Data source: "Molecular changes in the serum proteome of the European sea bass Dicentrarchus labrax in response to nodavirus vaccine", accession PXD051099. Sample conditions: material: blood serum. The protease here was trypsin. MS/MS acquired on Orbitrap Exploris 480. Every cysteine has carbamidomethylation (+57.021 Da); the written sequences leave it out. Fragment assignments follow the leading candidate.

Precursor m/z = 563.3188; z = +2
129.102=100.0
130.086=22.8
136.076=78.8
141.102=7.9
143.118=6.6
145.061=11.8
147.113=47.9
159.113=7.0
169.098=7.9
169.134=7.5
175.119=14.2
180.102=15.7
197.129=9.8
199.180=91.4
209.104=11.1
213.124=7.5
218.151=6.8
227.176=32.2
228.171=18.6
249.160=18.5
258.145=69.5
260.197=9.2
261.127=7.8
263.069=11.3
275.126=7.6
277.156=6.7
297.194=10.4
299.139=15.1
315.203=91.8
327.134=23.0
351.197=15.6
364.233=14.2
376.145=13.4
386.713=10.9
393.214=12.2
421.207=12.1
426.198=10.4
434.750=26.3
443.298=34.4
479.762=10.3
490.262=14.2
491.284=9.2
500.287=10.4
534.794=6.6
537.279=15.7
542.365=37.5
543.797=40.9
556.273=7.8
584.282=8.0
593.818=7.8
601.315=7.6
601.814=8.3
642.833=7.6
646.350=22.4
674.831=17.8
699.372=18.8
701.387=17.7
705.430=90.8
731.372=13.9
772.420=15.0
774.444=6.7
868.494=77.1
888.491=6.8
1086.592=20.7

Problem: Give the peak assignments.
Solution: 129.102 (y1-H2O) | 130.086 (y1-NH3) | 136.076 (Y immonium) | 141.102 (internal PA-CO) | 145.061 (b2) | 147.113 (y1) | 169.098 (internal PA) | 218.151 (y2) | 228.171 (internal VK) | 249.160 (internal LY-CO) | 258.145 (b3) | 277.156 (internal LY) | 297.194 (y3-H2O) | 299.139 (internal YY-CO) | 315.203 (y3) | 327.134 (internal YY) | 393.214 (a4) | 421.207 (b4) | 434.750 (y7 2+) | 443.298 (y4) | 490.262 (b9 2+) | 542.365 (y5) | 705.430 (y6) | 868.494 (y7)

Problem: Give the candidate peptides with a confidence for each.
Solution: SGLYYVKPAK
Certainty: 0.99

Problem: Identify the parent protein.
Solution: Fibrinogen gamma chain (A0A8C4IIX8), residues 184 to 193 (not unique: other genes encoding it, 1).

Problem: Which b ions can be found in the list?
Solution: b2, b3, b4 and b9.